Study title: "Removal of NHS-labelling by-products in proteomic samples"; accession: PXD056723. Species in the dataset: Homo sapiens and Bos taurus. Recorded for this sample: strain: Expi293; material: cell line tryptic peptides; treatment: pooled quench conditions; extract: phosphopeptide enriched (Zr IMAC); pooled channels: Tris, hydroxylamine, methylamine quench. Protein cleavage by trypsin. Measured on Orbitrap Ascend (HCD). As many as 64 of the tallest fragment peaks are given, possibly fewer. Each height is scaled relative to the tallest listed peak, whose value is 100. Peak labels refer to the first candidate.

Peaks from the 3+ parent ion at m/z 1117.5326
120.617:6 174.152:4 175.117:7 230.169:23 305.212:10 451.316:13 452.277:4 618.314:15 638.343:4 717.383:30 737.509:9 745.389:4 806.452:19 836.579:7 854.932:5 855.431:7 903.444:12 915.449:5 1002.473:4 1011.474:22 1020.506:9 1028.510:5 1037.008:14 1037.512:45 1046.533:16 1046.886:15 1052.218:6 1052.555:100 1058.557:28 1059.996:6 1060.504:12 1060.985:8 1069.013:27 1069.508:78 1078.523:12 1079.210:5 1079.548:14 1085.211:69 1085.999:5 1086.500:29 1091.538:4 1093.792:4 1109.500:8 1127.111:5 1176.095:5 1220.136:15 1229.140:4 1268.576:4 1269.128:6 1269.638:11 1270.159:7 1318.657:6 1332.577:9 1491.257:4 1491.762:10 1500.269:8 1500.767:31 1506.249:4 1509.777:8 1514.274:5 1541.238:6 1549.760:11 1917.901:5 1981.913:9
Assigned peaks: 175.117 is y1 +R, 618.314 is y6, 717.383 is y7 +V, 903.444 is y9 +AD, 854.932 is y13^2, 737.509 is b1 +[TMTpro]-K[TMTpro], 836.579 is b2 +V, 1011.474 is y16-H3PO4^2, 305.212 is tag ion, 855.431 is y13^2 13C
Shortlist: {"[TMTpro]-K[TMTpro]VLS[Phospho]DS[Phospho]EDEEK[TMTpro]DADVPGTSTR": "very likely"}
Mods: a TMTpro tag on the N-terminus, a TMTpro tag on K1, phosphorylation on S4, phosphorylation on S6 and a TMTpro tag on K11
Elemental formula: C116[13C]21H229N29[15N]6O56P2
Monoisotopic mass: 3349.6149 Da
Intensity explained: 14%
Source protein: PH-interacting protein (PHIP, Q8WWQ0)
Measured neutral mass: 3349.576 Da